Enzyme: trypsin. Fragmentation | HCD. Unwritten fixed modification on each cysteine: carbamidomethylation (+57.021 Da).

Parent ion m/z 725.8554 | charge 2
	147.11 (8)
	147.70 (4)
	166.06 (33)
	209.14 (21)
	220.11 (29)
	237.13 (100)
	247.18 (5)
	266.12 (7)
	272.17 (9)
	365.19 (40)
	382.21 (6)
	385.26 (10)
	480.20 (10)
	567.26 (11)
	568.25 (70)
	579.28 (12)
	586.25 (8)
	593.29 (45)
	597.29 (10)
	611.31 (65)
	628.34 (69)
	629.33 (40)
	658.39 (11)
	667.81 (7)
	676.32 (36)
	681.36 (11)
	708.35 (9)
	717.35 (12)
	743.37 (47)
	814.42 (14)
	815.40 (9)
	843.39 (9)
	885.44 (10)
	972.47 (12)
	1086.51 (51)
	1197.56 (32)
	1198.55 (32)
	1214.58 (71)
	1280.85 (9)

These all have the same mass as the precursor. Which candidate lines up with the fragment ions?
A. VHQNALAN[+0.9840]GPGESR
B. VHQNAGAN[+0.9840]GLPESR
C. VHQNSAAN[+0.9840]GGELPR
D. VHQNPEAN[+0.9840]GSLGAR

Candidate C: VHQNSAAN[+0.9840]GGELPR. Number of matched b and y ions: 6 for A, 6 for B, 13 for C and 6 for D.

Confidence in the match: confident, 98%
Fragment matches: a2 = 209.14, b2 = 237.13, int. HQ = 266.12, y2 = 272.17, b3 = 365.19, y3 = 385.26, y6-NH3 = 611.31, y6 = 628.34, y13-NH3^2 = 667.81, y13^2 = 676.32, b7 = 708.35, p-NH3^2 = 717.35, y7 = 743.37, y8 = 814.42, y9 = 885.44, y10 = 972.47, y11 = 1086.51, y12-NH3 = 1197.56, y12 = 1214.58